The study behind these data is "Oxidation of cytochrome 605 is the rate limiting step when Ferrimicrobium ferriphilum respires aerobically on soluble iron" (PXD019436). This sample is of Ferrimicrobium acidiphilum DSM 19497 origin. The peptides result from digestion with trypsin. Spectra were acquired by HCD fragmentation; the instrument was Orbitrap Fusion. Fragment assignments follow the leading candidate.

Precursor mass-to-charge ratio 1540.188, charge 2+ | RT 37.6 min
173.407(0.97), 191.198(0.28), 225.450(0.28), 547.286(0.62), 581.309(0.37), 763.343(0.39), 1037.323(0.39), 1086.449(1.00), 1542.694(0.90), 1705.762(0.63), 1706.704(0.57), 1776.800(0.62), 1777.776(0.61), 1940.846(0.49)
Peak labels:
- 1086.449: y9
- 1542.694: y14
- 1705.762: y15
- 547.286: y5
- 1776.800: y16
Sequence: GAGFYIGGVSSGSYAYGTNAIC(+57.02)YSESPTSR
Conf.: 0.60
Alternatives: anything else (prob. 0.40)